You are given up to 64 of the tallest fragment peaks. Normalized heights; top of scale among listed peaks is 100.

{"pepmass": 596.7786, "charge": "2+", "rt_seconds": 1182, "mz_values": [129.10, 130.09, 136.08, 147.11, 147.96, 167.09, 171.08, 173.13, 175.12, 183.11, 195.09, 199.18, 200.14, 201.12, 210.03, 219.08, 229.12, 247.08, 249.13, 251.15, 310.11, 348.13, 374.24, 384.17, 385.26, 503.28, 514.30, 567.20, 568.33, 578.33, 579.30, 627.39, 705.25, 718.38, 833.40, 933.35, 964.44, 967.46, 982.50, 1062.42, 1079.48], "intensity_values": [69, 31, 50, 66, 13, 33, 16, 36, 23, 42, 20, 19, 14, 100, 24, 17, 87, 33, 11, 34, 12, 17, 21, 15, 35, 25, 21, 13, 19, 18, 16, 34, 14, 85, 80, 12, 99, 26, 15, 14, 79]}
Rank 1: LDMDSQENIK (99%)
Mods: none; Chemical formula: C48H81N13O20S; Explained intensity: 58%; Cleavages seen: 8 of 9; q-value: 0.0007; Observed mass: 1191.543 Da; Stretches of unproven order: S5-Q6
Identified fragments: 129.10 (y1-H2O), 130.09 (y1-NH3), 147.11 (y1), 201.12 (a2), 219.08 (int(DM-CO)), 229.12 (b2), 247.08 (int(DM)), 374.24 (y3), 503.28 (y4), 718.38 (y6), 833.40 (y7), 933.35 (b8), 964.44 (y8), 1062.42 (y9-NH3), 1079.48 (y9)

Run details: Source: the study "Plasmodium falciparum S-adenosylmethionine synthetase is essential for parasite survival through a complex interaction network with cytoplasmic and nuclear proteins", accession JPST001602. Recorded for this sample: organism: Plasmodium falciparum; strain: NF54; extract: streptavidin pull-down of biotinylated proteins; method: nanoLC-MS/MS Orbitrap Exploris 480 DDA positive mode. Digestion protease: trypsin. Method used for fragmentation: HCD.